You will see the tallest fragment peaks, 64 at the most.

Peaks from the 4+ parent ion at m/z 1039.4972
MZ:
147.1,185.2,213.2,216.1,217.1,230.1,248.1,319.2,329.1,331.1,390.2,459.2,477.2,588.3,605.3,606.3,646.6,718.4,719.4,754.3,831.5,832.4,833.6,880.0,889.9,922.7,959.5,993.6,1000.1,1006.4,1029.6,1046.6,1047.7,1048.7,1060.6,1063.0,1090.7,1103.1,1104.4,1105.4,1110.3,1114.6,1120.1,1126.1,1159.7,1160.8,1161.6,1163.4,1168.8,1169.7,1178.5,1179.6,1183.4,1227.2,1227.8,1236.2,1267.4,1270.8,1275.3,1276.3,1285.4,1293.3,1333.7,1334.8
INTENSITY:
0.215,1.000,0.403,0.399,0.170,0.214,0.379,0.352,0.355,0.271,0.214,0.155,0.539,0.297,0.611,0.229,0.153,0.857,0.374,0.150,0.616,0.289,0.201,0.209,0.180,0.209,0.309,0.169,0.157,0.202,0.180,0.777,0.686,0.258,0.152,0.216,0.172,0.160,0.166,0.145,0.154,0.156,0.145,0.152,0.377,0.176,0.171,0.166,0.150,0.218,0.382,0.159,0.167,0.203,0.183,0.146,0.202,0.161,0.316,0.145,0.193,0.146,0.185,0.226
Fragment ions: 147.1 y1 +K, 248.1 y2 +T, 319.2 y3 +A, 390.2 y4 +A, 477.2 y5 +S, 605.3 y6 +Q, 718.4 y7 +L, 831.5 y8 +L, 959.5 y9 +Q, 1046.6 y10 +S, 1159.7 y11 +I, 922.7 y26+++, 213.2 b2 +VI, 1006.4 b9, 1183.4 b21++, 1333.7 b24++ +SVD, 230.1 y2-H2O, 588.3 y6-NH3, 754.3 b7-H2O, 185.2 a2, 606.3 y6 isotope, 719.4 y7 isotope, 832.4 y8 isotope, 1160.8 y11 isotope
Matches: {"VISQDTQPHQQKS[+79.9663]PSHDNEAGSVDNSEISQLLQSAATK": "weak, 45%", "VISQDTQPHQQKSPSHDNEAGS[+79.9663]VDNSEISQLLQSAATK": "very weak, 10%", "VIS[+79.9663]QDTQPHQQKSPSHDNEAGSVDNSEISQLLQSAATK": "very weak, 10%", "VISQDTQPHQQKSPSHDNEAGSVDNS[+79.9663]EISQLLQSAATK": "very weak, 10%", "other": "very weak, 25%"}
Positional isomers that this scan does not fully resolve.
Observed mass: 4153.960 Da

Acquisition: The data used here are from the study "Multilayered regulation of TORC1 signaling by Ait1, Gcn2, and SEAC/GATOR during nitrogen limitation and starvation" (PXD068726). Species: Saccharomyces cerevisiae. Protein digestion was performed with trypsin. Instrument | Orbitrap Fusion Lumos. Fragment m/z values are accurate only to about 0.5.